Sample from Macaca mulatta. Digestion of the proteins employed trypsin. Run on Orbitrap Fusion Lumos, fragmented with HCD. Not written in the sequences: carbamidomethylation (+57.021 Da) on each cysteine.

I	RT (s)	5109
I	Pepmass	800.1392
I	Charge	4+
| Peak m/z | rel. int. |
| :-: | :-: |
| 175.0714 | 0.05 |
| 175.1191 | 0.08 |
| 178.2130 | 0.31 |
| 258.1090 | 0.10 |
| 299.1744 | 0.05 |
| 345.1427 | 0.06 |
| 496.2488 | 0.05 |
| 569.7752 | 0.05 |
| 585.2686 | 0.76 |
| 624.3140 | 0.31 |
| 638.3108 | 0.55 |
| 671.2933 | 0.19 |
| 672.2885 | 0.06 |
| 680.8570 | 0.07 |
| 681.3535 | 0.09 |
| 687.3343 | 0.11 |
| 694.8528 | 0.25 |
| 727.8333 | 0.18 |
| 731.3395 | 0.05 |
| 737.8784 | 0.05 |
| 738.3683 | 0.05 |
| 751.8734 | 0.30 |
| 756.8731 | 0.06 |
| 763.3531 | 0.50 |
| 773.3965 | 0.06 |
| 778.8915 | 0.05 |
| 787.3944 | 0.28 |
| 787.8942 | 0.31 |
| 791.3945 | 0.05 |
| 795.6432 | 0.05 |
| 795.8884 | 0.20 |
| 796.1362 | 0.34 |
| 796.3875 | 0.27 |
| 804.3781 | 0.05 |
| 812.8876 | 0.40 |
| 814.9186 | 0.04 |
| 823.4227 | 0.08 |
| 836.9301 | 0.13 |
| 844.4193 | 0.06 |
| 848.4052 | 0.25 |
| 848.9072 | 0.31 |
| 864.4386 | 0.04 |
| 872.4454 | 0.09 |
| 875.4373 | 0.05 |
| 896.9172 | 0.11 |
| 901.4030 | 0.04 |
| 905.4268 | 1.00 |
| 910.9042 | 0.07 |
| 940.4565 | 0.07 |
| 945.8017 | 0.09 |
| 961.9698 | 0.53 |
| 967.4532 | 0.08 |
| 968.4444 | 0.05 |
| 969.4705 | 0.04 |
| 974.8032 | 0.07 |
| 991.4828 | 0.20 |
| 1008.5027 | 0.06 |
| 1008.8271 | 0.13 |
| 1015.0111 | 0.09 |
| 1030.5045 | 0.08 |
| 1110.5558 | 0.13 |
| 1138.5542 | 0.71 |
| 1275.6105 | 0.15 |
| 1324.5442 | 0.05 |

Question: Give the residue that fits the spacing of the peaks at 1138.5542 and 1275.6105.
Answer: The observed gap, 137.0563, agrees with the residue mass of histidine (H), 137.0589.

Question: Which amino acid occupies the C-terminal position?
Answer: Arginine, R.

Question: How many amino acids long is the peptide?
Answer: 28 residues.

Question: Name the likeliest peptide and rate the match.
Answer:
1. SSTSPDRIFFHLNAVALGDGGHYTCRYR [99%]

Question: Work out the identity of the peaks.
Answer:
175.1191 → y1 +R
585.2686 → y9²⁺
671.2933 → y11²⁺ +GD
727.8333 → y12²⁺ +L
763.3531 → y13²⁺ +A
812.8876 → y14²⁺ +V
848.4052 → y15²⁺ +A
905.4268 → y16²⁺ +N
961.9698 → y17²⁺ +L
1030.5045 → y18²⁺ +H
687.3343 → y18³⁺
945.8017 → y24³⁺
1008.5027 → y26³⁺ +TS
175.0714 → b2 +SS
731.3395 → b7
844.4193 → b8 +I
991.4828 → b9 +F
496.2488 → b9²⁺
1138.5542 → b10 +F
569.7752 → b10²⁺
1275.6105 → b11 +H
638.3108 → b11²⁺
694.8528 → b12²⁺ +L
751.8734 → b13²⁺ +N
787.3944 → b14²⁺ +A
836.9301 → b15²⁺ +V
872.4454 → b16²⁺ +A
1015.0111 → b19²⁺ +LGD
901.4030 → y6-NH3
1324.5442 → y11-NH3
804.3781 → y14-NH3²⁺
896.9172 → y16-NH3²⁺
258.1090 → b3-H2O
345.1427 → b4-H2O
1110.5558 → a10
795.6432 → prec-H2O⁴⁺
795.8884 → prec-NH3⁴⁺
299.1744 → internal-LNA
787.8942 → b14²⁺ 13C
796.1362 → prec-NH3⁴⁺ 13C
796.3875 → prec-NH3⁴⁺ 13C2
848.9072 → y15²⁺ 13C

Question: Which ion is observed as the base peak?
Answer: Peak m/z 905.4268 -> y16²⁺: the last 16 residues (NAVALGDGGHYTCRYR), charge 2+.

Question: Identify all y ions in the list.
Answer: y1, y9, y11, y12, y13, y14, y15, y16, y17, y18, y24 and y26.

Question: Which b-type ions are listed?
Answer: b2, b7, b8, b9, b10, b11, b12, b13, b14, b15, b16 and b19.